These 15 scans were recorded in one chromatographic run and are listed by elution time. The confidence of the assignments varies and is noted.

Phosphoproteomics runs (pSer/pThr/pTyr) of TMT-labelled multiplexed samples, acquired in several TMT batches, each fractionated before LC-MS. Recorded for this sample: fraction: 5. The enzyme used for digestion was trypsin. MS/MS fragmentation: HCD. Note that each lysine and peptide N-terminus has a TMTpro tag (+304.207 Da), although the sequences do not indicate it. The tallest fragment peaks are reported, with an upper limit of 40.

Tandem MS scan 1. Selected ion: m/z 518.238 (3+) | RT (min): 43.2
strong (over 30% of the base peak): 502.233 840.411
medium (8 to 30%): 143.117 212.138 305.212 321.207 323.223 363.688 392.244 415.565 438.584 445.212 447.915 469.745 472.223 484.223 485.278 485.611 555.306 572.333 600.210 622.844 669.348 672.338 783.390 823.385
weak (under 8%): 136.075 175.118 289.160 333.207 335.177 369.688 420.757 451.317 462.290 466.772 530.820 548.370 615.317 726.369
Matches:
  SYNGGGIGSS(ph)NR: 80%
  SYNGGGIGS(ph)SNR: 20%
Precursor neutral mass: 1551.692 Da
Assigned peaks (first sequence): 502.233 y5-98; 840.411 b6; 600.210 y5; 823.385 b6-17; 392.244 b1; 555.306 b2; 445.212 y4-98; 783.390 b5; 669.348 b3; 672.338 y7-98; 305.212 intact tag; 726.369 b4; 289.160 y2; 136.075 Imm-Y; 175.118 y1; 615.317 y6-98

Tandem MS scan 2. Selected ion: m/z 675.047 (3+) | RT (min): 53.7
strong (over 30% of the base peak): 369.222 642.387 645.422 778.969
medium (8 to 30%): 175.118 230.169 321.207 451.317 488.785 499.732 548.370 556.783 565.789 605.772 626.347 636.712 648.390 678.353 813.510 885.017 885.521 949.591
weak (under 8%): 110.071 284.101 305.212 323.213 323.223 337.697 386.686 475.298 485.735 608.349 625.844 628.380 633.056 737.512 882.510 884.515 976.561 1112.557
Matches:
  KDPTNIQS(ph)K: 85%
Bond coverage: 3 of 8; Precursor neutral mass: 2022.119 Da
Assigned peaks: 642.387 parent-98^3; 648.390 y3-98; 488.785 y6-98^2; 451.317 y1; 949.591 b3; 737.512 b1; 305.212 intact tag; 475.298 b3^2; 976.561 y6-98

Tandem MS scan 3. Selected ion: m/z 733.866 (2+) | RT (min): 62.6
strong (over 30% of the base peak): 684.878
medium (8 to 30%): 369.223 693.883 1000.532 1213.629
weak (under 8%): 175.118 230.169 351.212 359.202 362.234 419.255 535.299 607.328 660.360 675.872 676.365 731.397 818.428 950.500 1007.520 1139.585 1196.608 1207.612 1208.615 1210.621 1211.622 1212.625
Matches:
  GGPGSASLS(ph)PPR: 98%
Bond coverage: 7 of 11; Precursor neutral mass: 1465.717 Da
Assigned peaks: 684.878 parent-98^2; 369.223 y3; 1000.532 b9-98; 175.118 y1; 731.397 b6; 818.428 b7; 419.255 b2; 362.234 b1; 950.500 y10-98; 1007.520 y11-98; 660.360 b5; 351.212 y3-18

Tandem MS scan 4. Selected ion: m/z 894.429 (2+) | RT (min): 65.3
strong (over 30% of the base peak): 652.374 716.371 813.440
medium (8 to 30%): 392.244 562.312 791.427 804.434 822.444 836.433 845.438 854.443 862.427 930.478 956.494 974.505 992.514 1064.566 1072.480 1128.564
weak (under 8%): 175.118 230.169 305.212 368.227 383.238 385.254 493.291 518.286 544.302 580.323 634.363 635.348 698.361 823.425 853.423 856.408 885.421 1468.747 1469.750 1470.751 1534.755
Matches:
  STS(ph)PVTDPSM(ox)PIR: 98%
Bond coverage: 7 of 12; Precursor neutral mass: 1786.843 Da
Assigned peaks: 652.374 y6-64; 716.371 y6; 562.312 b3-98; 1064.566 y10-64; 845.438 parent-98^2; 862.427 parent-64^2; 974.505 b7-98; 1072.480 b7; 1128.564 y10; 392.244 b1; 175.118 y1; 385.254 y3; 368.227 y3-17; 698.361 y6-18; 493.291 b2; 885.421 parent-18^2; 305.212 intact tag; 856.408 b5

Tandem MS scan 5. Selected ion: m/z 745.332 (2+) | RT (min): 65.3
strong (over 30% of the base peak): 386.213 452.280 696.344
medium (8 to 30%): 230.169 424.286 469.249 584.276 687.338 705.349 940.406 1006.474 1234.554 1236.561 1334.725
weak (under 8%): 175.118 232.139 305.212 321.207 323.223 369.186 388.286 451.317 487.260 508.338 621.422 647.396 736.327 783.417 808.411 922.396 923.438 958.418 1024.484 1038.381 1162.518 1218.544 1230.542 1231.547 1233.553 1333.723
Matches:
  FPGSDDT(ph)PGGR: 99%
Bond coverage: 6 of 10; Precursor neutral mass: 1488.649 Da
Assigned peaks: 696.344 parent-98^2; 386.213 y4; 452.280 b1; 1006.474 b7-98; 940.406 y10-98; 469.249 y5-98; 584.276 y6-98; 424.286 a1; 808.411 b5; 305.212 intact tag; 923.438 b6; 175.118 y1; 369.186 y4-17; 1038.381 y10; 232.139 y2; 736.327 parent-18^2

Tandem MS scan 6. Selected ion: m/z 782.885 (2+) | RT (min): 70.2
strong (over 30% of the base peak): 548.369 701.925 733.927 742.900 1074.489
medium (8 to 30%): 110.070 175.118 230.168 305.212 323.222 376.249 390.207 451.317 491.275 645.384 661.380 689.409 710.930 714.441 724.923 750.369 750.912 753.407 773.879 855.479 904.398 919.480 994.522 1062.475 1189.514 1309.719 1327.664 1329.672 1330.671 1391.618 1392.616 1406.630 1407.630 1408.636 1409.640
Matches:
  ADAVY(ph)TGLNTR: 99%
Bond coverage: 6 of 10; Precursor neutral mass: 1563.755 Da
Assigned peaks: 1074.489 y9; 305.212 intact tag; 491.275 b2; 175.118 y1; 773.879 parent-18^2; 376.249 b1; 661.380 b4; 1189.514 y10; 390.207 y3; 1062.475 b7

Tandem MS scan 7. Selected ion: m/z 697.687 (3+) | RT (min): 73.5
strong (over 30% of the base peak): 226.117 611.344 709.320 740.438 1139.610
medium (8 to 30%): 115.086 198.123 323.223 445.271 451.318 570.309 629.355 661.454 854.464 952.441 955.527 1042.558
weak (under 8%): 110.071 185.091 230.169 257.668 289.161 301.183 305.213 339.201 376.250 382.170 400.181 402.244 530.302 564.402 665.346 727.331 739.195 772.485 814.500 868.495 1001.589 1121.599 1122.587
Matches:
  AS(ph)PSPQPSSQPLQINR: 98%
Bond coverage: 10 of 15; Precursor neutral mass: 2090.039 Da
Assigned peaks: 1139.610 y10; 709.320 b4-18; 740.438 y6; 226.117 PQ internal; 629.355 b4-98; 445.271 b2-98; 854.464 b6-98; 570.309 y10^2; 955.527 y8; 952.441 b6; 1042.558 y9; 198.123 PQ-28 internal; 376.250 b1; 400.181 QPSS internal; 530.302 y4; 868.495 y7; 1122.587 y10-17; 727.331 b4; 185.091 PS internal; 305.213 intact tag; 402.244 y3; 1121.599 y10-18; 339.201 QPL internal; 289.161 y2

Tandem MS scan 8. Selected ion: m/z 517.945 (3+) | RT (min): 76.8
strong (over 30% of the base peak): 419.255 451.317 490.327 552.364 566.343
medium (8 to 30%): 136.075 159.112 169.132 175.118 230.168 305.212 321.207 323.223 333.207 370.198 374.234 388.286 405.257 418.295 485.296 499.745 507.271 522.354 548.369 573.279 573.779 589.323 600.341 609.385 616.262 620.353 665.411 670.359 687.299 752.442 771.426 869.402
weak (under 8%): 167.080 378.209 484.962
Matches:
  S(ph)SGALSVDK: 70%
  SS(ph)GALSVDK: 30%
Precursor neutral mass: 1550.813 Da
Assigned peaks (first sequence): 451.317 y1; 566.343 y2; 305.212 intact tag; 687.299 b4; 589.323 b4-98; 869.402 b6-18; 333.207 y3^2; 616.262 b3; 665.411 y3; 752.442 y4

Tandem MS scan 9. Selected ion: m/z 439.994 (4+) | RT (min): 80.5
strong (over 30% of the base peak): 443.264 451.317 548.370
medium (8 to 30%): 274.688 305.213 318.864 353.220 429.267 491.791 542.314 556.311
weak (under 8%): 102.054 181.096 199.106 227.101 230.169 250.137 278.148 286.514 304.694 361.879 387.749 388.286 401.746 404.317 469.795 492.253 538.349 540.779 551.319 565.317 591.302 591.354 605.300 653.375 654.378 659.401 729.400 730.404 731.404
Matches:
  FRPPT(ph)PEPK: 99%
Bond coverage: 7 of 8; Precursor neutral mass: 1755.947 Da
Assigned peaks: 443.264 b5-98^2; 451.317 y1; 548.370 y2; 274.688 y2^2; 353.220 b3^2; 305.213 intact tag; 556.311 b7-98^2; 491.791 b6-98^2; 304.694 b2^2; 102.054 Imm-E; 605.300 b7^2; 492.253 b5^2; 659.401 y3-18; 591.354 b2-17; 199.106 PE-28 internal; 401.746 b4^2; 227.101 PE internal; 540.779 b6^2

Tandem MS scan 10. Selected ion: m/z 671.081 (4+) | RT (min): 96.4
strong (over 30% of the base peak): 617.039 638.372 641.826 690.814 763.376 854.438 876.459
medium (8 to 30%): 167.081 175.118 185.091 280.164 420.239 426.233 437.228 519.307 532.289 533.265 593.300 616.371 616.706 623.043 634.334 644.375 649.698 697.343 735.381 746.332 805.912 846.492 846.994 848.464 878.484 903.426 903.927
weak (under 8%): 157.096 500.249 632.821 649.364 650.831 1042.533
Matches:
  DVDELPSLQPSVGS(ph)PSRPSSSR: 95%
Bond coverage: 9 of 21; Precursor neutral mass: 2680.295 Da
Assigned peaks: 763.376 b4; 641.826 y13-98^2; 876.459 b5; 854.438 y17-98^2; 690.814 y13^2; 634.334 b3; 426.233 PSLQ internal; 533.265 y5; 437.228 y8^2; 185.091 PS internal; 848.464 a5; 167.081 PS-18 internal; 903.927 y17^2 13C; 805.912 y16-98^2; 519.307 b2; 175.118 y1; 420.239 b1; 735.381 a4; 746.332 y14-17^2; 903.426 y17^2; 593.300 y12-98^2; 157.096 VG internal; 1042.533 b7-18; 500.249 y10-98^2

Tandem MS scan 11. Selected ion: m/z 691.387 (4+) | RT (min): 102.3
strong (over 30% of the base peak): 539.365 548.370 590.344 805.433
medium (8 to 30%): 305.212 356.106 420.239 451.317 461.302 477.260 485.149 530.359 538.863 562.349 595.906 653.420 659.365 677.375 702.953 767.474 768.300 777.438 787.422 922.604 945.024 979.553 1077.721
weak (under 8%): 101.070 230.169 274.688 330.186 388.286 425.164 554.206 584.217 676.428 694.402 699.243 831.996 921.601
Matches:
  N(-nh3)GLSQPSEEEVDIPKPK: 70%
Precursor neutral mass: 2761.519 Da
Assigned peaks: 539.365 y4^2; 548.370 y2; 595.906 y5^2; 1077.721 y4; 653.420 y6^2; 659.365 b4; 787.422 b5; 451.317 y1; 530.359 y2-18; 702.953 y7^2; 979.553 y12-18^2; 767.474 y8^2; 305.212 intact tag; 274.688 y2^2; 831.996 y9^2; 101.070 Imm-Q

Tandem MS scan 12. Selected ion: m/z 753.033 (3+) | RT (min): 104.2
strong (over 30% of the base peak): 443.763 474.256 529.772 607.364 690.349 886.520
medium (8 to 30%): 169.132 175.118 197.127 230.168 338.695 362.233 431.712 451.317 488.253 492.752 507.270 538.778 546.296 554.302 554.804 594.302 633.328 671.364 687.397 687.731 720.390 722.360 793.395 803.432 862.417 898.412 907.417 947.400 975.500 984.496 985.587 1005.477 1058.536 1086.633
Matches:
  SDSQAS(ph)LTVPLS(ph)PHVVR: 99%
Bond coverage: 7 of 16; Precursor neutral mass: 2256.077 Da
Assigned peaks: 886.520 y8-98; 607.364 y5; 443.763 y8-98^2; 338.695 y6-98^2; 722.360 b4; 984.496 y8; 862.417 b6-98; 492.752 y8^2; 169.132 VP-28 internal; 507.270 b2; 793.395 b5; 975.500 b7-98; 175.118 y1; 594.302 b3; 197.127 VP internal; 1086.633 y10-98; 985.587 y9-98

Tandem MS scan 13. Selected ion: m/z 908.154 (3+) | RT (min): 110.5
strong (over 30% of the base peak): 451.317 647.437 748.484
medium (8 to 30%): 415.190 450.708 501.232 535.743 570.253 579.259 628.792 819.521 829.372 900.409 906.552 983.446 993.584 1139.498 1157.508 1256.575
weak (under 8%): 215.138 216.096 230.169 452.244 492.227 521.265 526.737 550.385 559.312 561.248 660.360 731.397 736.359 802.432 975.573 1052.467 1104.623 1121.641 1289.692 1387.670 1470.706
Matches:
  ANS(ph)TAATSSVLTIQSSATPVK: 80%
  ANST(ph)AATSSVLTIQSSATPVK: 5%
Precursor neutral mass: 2721.440 Da
Assigned peaks (first sequence): 647.437 y3; 451.317 y1; 748.484 y4; 900.409 b6; 993.584 y7; 829.372 b5; 819.521 y5; 1157.508 b9-18; 1256.575 b10-18; 983.446 b7-18; 906.552 y6; 802.432 b6-98; 550.385 y2; 1470.706 b12-18; 660.360 b4-98; 1121.641 y8; 215.138 LT internal; 1387.670 b11; 731.397 b5-98; 1289.692 b11-98; 975.573 y7-18; 1104.623 y8-17; 216.096 QS internal; 559.312 b3-98

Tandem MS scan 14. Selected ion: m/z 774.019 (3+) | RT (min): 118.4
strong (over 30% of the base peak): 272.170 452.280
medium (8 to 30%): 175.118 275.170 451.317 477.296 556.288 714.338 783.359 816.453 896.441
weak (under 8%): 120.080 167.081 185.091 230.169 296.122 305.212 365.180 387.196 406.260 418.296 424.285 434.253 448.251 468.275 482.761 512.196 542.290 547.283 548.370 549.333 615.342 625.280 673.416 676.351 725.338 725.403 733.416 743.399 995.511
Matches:
  FPPST(ph)PSEVLS(ph)PTEDPR: 75%
  FPPSTPS(ph)EVLS(ph)PTEDPR: 20%
Precursor neutral mass: 2319.035 Da
Assigned peaks (first sequence): 272.170 y2; 452.280 b1; 816.453 b5-98; 714.338 y6; 896.441 y8-98; 175.118 y1; 783.359 y7-98; 305.212 intact tag; 424.285 a1; 120.080 Imm-F; 995.511 y9-98; 549.333 b2; 733.416 b4; 167.081 PS-18 internal; 185.091 PS internal; 387.196 y3

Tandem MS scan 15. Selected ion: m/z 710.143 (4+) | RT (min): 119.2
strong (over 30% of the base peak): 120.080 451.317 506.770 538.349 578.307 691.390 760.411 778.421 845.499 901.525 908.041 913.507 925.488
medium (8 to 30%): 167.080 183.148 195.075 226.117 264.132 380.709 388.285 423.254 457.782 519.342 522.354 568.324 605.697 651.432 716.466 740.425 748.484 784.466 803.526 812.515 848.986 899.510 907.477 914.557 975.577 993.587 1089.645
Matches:
  SGEISFPIKEEPS(ph)PISK: 99%
Bond coverage: 11 of 16; Precursor neutral mass: 2836.543 Da
Assigned peaks: 538.349 y2; 913.507 b11^2; 760.411 b5-18; 451.317 y1; 778.421 b5; 120.080 Imm-F; 578.307 b3; 691.390 b4; 908.041 y11-98^2; 925.488 b6; 506.770 y6^2; 901.525 PIKEE internal; 748.484 y4; 914.557 y6-98; 848.986 b10^2; 457.782 y6-98^2; 907.477 b6-18; 651.432 y3; 784.466 b9^2